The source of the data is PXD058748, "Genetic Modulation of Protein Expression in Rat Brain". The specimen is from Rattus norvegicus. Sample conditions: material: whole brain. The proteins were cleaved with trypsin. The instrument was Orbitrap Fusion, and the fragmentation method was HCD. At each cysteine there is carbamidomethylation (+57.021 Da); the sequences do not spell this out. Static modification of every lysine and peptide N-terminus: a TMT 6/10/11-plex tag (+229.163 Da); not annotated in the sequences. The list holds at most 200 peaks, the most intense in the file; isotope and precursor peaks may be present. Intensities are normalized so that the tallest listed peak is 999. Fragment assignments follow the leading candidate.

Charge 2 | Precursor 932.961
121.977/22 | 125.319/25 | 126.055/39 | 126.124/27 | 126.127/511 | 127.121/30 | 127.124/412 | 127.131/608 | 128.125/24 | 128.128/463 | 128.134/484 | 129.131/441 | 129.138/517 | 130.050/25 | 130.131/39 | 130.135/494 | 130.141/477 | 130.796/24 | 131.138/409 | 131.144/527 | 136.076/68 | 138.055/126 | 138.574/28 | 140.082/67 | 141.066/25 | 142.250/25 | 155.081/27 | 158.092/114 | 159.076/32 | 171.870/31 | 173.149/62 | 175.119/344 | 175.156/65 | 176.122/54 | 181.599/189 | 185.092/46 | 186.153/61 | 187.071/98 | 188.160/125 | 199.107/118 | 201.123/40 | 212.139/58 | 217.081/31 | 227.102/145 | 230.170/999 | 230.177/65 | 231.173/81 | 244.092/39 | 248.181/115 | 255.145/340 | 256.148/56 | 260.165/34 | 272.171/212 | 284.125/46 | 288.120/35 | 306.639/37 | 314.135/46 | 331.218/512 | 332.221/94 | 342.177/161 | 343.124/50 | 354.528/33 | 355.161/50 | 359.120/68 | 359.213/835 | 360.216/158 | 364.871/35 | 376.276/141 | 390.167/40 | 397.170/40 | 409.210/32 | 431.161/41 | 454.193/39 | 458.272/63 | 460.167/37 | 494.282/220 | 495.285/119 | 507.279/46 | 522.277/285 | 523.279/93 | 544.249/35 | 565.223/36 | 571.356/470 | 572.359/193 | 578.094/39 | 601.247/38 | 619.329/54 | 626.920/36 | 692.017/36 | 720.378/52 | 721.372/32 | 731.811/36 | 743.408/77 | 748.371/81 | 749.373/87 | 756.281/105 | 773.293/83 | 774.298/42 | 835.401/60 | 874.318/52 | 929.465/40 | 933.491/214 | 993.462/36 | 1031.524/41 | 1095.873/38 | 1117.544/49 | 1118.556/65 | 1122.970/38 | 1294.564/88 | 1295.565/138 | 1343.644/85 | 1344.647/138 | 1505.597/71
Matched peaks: 175.119 y1 +R; 272.171 y2 +P; 458.272 y4 +VS; 571.356 y5 +L; 743.408 y7 +GD; 929.465 y9 +GE; 1117.544 y11 +ST; 1343.644 y13 +PE; 359.213 b1 +E; 522.277 b2 +Y; 619.329 b3 +P; 748.371 b4 +E; 835.401 b5 +S; 1294.564 b10; 158.092 y1-NH3; 255.145 y2-NH3; 342.177 y3-NH3; 331.218 a1; 494.282 a2; 720.378 a4; 141.066 int(TG-H2O); 159.076 int(TG); 185.092 int(SP); 187.071 int(GE); 199.107 int(PE-CO); 217.081 int(ES); 227.102 int(PE); 244.092 int(GEG); 288.120 int(TGE); 314.135 int(PES); 359.120 int(GEGD); 390.167 int(YPE); 601.247 int(PESTGE); 136.076 imm. Y; 230.170 cleaved tag; 126.124 reporter ion; 126.127 reporter ion; 127.121 reporter ion; 127.124 reporter ion; 127.131 reporter ion; 128.125 reporter ion; 128.128 reporter ion; 128.134 reporter ion; 129.131 reporter ion; 129.138 reporter ion; 130.131 reporter ion; 130.135 reporter ion; 130.141 reporter ion; 131.138 reporter ion; 131.144 reporter ion; 176.122 y1 isotope; 231.173 cleaved tag isotope; 256.148 y2-NH3 isotope; 332.221 a1 isotope; 360.216 b1 isotope; 495.285 a2 isotope; 523.279 b2 isotope; 572.359 y5 isotope; 1118.556 y11 isotope; 1295.565 b10 isotope; 1344.647 y13 isotope
Leading candidate: EYPESTGEGDLVSPR - firm
Modified residues: only the fixed ones
Formula: C77[13C]4H126N19[15N]O30
Calculated mass: 1863.9053 Da
Share of listed intensity explained: 81%
Backbone bonds with an ion: 11 of 14
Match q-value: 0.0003
Protein's organism: Rattus norvegicus
Residues whose order the peaks leave open: G7-E8, G9-D10, V12-S13